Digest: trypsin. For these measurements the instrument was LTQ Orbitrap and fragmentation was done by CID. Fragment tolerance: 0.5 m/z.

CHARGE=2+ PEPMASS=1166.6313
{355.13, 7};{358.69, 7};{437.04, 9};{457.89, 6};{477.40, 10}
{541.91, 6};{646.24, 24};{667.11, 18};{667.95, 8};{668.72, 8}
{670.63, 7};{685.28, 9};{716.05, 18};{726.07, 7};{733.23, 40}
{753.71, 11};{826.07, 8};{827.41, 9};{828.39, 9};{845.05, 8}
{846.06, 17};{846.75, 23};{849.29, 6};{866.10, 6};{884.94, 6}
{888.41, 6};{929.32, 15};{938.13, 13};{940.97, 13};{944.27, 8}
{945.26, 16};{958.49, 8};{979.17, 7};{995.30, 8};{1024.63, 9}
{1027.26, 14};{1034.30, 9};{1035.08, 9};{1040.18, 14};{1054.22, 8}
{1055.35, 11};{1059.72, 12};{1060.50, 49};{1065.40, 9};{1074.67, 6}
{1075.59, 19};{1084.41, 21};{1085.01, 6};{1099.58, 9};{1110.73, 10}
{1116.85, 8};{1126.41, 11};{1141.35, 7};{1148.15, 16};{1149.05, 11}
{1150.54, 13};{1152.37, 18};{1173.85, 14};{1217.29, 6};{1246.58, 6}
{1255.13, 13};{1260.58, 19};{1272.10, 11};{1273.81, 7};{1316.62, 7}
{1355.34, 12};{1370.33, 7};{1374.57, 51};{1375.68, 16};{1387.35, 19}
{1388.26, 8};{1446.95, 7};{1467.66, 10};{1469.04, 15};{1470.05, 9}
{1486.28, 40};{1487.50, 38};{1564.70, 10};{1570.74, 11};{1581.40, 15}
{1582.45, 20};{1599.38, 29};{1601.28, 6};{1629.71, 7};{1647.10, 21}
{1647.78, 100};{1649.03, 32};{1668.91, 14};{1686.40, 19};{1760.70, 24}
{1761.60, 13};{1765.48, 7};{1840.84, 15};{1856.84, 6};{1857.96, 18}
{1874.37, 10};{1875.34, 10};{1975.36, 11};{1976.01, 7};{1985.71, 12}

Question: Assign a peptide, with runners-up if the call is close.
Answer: VSGITNLC[+57.0215]LNSIDVLSGLETVK [firm, 99%]

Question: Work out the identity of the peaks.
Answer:
646.24 y6
667.11 b7-18
667.95 b7-18 13C
685.28 b7
733.23 y7
845.05 b8
846.06 y8
945.26 y9
958.49 b9
1054.22 b10-18
1055.35 b10-17
1060.50 y10
1116.85 y21^2
1141.35 b11-18
1260.58 y12
1370.33 b13-17
1374.57 y13
1375.68 y13 13C
1387.35 b13
1388.26 b13 13C
1486.28 b14
1582.45 b15-17
1629.71 y15-18
1647.78 y15
1760.70 y16
1761.60 y16 13C
1976.01 y18
1985.71 b19

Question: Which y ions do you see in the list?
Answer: y6, y7, y8, y9, y10, y12, y13, y15, y16, y18 and y21.